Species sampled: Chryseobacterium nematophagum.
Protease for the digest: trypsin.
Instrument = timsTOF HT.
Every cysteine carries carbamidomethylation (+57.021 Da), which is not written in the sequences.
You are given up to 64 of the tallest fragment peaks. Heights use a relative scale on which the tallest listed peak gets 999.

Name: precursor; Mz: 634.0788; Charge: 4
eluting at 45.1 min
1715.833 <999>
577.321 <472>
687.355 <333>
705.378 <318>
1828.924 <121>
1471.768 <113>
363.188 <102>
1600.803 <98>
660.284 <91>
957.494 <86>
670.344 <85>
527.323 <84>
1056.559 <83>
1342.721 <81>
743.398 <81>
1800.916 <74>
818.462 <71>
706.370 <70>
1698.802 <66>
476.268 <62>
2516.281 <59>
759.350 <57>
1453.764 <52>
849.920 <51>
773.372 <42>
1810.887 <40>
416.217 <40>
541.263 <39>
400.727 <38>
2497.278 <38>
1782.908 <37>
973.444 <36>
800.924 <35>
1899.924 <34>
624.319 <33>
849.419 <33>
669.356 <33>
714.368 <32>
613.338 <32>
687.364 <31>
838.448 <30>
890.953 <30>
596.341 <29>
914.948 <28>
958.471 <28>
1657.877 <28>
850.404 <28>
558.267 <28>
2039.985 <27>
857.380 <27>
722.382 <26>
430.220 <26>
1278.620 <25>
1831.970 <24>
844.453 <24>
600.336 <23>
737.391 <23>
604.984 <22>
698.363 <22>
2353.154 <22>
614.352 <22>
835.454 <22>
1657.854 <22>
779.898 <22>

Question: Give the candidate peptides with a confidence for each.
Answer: KLEGVSEDVVKGTEEDIQTLTDK, 99%

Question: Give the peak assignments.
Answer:
  1715.833 b16
  577.321 y5
  705.378 y6
  1828.924 b17
  1471.768 b14
  363.188 y3
  1600.803 b15
  957.494 b9
  527.323 b5
  1056.559 b10
  1342.721 b13
  743.398 b7
  1800.916 a17
  818.462 y7
  1698.802 b16-NH3
  476.268 y4
  1453.764 b14-H2O
  849.920 b16-H2O^2+ iso1
  416.217 int. KGTE
  400.727 y7-H2O^2+
  849.419 b16-H2O^2+
  687.364 y6-H2O
  838.448 y15^2+
  596.341 b6-H2O
  614.352 b6
  1657.854 y15-H2O
  779.898 y14-H2O^2+

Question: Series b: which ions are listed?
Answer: b5, b6, b7, b9, b10, b13, b14, b15, b16 and b17.

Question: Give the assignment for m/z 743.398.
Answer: mz=743.398; ion=b7; description=the first 7 residues (KLEGVSE), charge 1+

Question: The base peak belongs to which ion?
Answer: m/z 1715.833 = b16; the first 16 residues (KLEGVSEDVVKGTEED), charge 1+.

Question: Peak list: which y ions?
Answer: y3, y4, y5, y6, y7 and y15.